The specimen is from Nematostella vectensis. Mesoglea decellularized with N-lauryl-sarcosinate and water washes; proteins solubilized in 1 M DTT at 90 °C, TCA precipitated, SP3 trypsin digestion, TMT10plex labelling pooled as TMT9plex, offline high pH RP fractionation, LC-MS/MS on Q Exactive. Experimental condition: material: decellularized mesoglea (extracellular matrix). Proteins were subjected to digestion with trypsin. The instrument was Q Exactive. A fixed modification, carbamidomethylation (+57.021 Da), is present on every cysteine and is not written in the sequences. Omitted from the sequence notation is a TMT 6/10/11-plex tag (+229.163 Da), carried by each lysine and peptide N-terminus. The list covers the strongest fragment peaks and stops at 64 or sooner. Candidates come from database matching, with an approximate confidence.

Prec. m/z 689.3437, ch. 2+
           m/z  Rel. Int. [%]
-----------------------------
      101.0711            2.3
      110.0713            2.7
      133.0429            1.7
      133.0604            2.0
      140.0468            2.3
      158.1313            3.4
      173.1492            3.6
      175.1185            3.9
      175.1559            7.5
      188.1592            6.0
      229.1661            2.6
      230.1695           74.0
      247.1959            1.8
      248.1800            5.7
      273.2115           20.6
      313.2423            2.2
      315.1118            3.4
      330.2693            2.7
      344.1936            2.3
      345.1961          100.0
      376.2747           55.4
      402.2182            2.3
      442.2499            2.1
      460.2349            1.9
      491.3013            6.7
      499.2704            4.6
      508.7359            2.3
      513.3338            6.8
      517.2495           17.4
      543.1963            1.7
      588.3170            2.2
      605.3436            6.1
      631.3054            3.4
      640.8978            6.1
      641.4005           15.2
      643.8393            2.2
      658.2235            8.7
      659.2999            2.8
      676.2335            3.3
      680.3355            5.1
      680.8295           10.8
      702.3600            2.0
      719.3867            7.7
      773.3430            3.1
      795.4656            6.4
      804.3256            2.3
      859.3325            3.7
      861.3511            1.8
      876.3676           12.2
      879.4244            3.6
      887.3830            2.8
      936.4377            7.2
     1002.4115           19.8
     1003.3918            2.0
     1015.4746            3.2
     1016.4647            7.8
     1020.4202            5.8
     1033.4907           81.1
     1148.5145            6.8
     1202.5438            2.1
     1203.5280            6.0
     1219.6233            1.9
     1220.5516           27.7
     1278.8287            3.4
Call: DPGCNNDK (very high)
Elemental formula: C50[13C]8H94N14[15N]2O20S
Calculated mass: 1376.6760 Da
Mass error: -2.3 ppm
Protein match: MACPF domain-containing protein (NEMVEDRAFT_v1g166322, A7S4G2)
Protein positions: 365-372
Neutral mass: 1376.673 Da
Stretches of unproven order: none
Peak identities:
mz,ion
133.0429,Imm-C(cam)
230.1695,intact tag
315.1118,int. PGC
345.1961,b1
376.2747,y1
442.2499,b2
491.3013,y2
499.2704,b3
508.7359,y7-NH3 2+
517.2495,y7 2+
543.1963,int. PGCNN
588.3170,y3-NH3
605.3436,y3
631.3054,a4
658.2235,int. PGCNND
659.2999,b4
680.3355,precursor-H2O 2+
680.8295,precursor-NH3 2+
702.3600,y4-NH3
719.3867,y4
773.3430,b5
879.4244,y5
887.3830,b6
936.4377,y6
1002.4115,b7
1015.4746,y7-H2O
1016.4647,y7-NH3
1033.4907,y7